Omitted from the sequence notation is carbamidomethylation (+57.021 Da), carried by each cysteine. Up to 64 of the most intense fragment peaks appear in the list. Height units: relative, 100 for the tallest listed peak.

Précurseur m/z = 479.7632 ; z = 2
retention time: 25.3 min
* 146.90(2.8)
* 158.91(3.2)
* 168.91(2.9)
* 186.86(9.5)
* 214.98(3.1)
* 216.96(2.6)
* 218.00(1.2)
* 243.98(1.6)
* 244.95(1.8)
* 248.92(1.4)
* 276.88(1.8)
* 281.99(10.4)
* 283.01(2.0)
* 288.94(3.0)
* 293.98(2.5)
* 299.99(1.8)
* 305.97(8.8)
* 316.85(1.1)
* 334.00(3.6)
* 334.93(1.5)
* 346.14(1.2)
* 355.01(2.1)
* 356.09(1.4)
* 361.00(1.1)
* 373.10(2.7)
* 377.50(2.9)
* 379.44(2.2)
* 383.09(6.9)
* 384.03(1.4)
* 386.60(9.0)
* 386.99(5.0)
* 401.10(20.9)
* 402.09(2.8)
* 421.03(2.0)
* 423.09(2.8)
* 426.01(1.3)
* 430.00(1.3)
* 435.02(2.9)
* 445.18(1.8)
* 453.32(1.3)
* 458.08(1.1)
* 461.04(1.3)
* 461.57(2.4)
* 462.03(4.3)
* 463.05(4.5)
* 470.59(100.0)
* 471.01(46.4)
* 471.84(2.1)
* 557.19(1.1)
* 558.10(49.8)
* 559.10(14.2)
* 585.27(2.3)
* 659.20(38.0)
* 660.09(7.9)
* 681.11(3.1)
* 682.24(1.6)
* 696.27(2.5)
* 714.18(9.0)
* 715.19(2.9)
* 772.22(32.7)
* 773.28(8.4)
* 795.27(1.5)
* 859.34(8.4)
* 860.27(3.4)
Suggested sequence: VSLTPDQAK (prob. 99%)
Elemental formula: C41H71N11O15; Calculated mass: 957.5131 Da; Mass error: -1.3 ppm; Intensity explained: 69%; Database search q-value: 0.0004; Observed mass: 957.512 Da; Order not fixed by the main ion series: P5-A8
Fragment assignments: 146.90 -> y1, 158.91 -> a2, 168.91 -> b2-H2O, 186.86 -> b2, 281.99 -> b3-H2O, 373.10 -> a4, 383.09 -> b4-H2O, 384.03 -> b4-H2O M+1, 386.60 -> y7++, 401.10 -> b4, 402.09 -> b4 M+1, 470.59 -> precursor-H2O++, 558.10 -> y5, 559.10 -> y5 M+1, 585.27 -> a6, 659.20 -> y6, 660.09 -> y6 M+1, 772.22 -> y7, 773.28 -> y7 M+1, 859.34 -> y8, 860.27 -> y8 M+1

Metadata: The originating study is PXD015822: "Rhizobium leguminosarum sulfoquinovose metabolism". The sample was sourced from Rhizobium cf. leguminosarum. Recorded for this sample: material: whole cell lysate; treatment: sulfoquinovose. The proteins were cleaved with trypsin. Fragmentation: CID; instrument: LTQ Orbitrap Elite. The fragment scans are low resolution (about ±0.5 m/z).